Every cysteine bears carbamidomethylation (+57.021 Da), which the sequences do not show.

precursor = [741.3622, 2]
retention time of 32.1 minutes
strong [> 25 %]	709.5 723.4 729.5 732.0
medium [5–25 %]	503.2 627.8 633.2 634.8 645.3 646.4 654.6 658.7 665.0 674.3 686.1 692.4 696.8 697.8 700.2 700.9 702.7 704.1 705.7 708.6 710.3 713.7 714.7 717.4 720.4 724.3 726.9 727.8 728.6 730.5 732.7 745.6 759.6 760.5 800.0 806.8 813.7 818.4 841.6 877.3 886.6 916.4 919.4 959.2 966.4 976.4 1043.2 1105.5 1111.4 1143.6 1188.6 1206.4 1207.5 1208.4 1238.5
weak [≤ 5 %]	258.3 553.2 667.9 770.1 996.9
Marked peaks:
503.2	y_4
717.4	y_6
818.4	y_7
919.4	y_8
976.4	y_9
1105.5	y_10
553.2	y_10 2+
1206.4	y_11
667.9	y_12 2+
700.2	y_6-NH3
1188.6	y_11-H2O
732.0	prec-H2O 2+
Interpretation: M(ox)KTEGTTVDEVQK, 99%
Modified residues: oxidation on M1; Calculated monoisotopic mass: 1480.7079 Da; Error: +1.3 ppm; Bond coverage: 8 of 12; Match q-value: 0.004; Stretches of unproven order: V8-D9, E10-K13

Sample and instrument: The sample was obtained from Mus musculus. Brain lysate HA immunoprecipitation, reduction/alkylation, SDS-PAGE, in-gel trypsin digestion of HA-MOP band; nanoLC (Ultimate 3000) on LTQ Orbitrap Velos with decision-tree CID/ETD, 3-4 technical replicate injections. Recorded for this sample: material: brain HA immunoprecipitate, HA-MOP gel band; genotype: HA-MOP knock-in (HA-tagged Oprm1); treatment: etonitazene; dose: 30 µg/kg i.p; time: 30 min; extract: anti-HA immunoprecipitation, in-gel tryptic digest. The enzyme used for digestion was trypsin. Measured on LTQ Orbitrap Velos (CID). The fragment scans are low resolution (about ±0.5 m/z).